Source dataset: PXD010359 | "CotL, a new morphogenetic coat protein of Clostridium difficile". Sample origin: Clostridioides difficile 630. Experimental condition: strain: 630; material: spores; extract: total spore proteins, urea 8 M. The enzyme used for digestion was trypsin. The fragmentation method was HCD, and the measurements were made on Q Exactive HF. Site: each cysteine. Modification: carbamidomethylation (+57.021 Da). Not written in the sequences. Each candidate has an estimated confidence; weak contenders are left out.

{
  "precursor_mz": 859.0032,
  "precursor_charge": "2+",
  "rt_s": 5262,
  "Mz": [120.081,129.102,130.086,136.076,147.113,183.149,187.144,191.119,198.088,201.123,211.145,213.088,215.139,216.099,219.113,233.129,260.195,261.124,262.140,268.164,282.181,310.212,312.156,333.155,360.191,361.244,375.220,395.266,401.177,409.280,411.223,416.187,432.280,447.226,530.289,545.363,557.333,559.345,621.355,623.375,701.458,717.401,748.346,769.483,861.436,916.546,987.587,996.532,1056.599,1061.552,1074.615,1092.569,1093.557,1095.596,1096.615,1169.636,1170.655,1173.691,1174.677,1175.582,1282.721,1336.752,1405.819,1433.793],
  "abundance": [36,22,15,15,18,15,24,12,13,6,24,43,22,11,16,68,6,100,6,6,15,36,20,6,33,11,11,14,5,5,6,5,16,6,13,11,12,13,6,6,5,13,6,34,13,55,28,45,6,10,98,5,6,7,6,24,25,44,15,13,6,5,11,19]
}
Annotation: {"129.10": "y1-H2O", "130.09": "y1-NH3", "136.08": "imm. Y", "147.11": "y1", "198.09": "int SAG-H2O", "216.10": "int SAG", "260.20": "y2", "268.16": "int GIP", "360.19": "int PYV", "361.24": "y3", "432.28": "y4", "447.23": "int PYVS", "545.36": "y5", "701.46": "y7", "717.40": "y15(2+)", "916.55": "y10", "987.59": "y11", "1056.60": "y12-H2O", "1074.62": "y12", "1173.69": "y13", "1336.75": "y14", "1433.79": "y15"}
Matches:
#1 IGIPYVSAGGTGVIATIK (confidence 0.90)
PTMs: none; Theoretical neutral mass: 1715.9822 Da; Precursor error: +5.6 ppm; Cleavages seen: 12 of 17; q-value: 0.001; Taxon: Clostridioides difficile; Observed mass: 1715.992 Da; Order not shown by the fragments: I1-I3, G9-T11, G12-V13
Further peaks fit a co-eluting peptide: TLIDVNSLLSGEDNVK, charge 2, m/z 858.96; its peaks: b2 215.14, y7 748.35, y8 861.44, y10 1061.55, y11 1175.58